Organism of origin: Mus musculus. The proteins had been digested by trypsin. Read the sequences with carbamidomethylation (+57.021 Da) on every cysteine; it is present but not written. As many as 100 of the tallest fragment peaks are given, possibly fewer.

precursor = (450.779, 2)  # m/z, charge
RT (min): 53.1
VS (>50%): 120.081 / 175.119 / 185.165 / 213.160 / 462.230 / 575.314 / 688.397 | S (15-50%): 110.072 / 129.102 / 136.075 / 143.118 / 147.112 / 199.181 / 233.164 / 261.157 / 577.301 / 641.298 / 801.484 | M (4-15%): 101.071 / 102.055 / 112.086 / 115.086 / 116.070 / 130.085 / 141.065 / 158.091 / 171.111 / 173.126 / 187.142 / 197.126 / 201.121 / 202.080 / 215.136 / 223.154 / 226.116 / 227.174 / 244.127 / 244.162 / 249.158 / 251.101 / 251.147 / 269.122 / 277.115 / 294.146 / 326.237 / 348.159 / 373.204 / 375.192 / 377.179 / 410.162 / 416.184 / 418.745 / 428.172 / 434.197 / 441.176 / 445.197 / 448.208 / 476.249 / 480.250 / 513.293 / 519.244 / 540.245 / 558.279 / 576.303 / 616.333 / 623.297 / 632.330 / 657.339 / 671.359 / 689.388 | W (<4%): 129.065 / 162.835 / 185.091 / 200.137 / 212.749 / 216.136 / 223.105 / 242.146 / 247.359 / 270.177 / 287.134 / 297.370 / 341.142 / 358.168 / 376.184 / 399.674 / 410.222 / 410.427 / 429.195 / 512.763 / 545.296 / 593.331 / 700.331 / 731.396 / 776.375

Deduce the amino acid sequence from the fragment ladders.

Precursor m/z 450.779, charge 2+, neutral mass 899.543 Da.

y ladder (C-terminus first), start = water + proton (19.018):
y1 147.112: +128.094 = K
y2 261.157: +114.045 = N
y4 462.230: +201.073 = a gap that may be N + S (this step gives no order)
y5 575.314: +113.084 = L/I
y6 688.397: +113.083 = L/I
y7 801.484: +113.087 = L/I
End of the y ladder to MH+: 99.07 = V

Sequence with mass gaps: VLLL<gap 201.073>NK. Read L as L or I.

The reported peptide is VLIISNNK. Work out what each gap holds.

SN accounts for the 201.073 gap (calc. 201.075).
Calculated mass 899.544 Da; observed 899.543 Da.

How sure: near certain
Fragment assignments:
147.112,y1
261.157,y2
462.230,y4
575.314,y5
688.397,y6
801.484,y7
213.160,b2
129.102,y1-H2O
130.085,y1-NH3
244.127,y2-NH3
358.168,y3-NH3
223.105,y4-NH3++
185.165,a2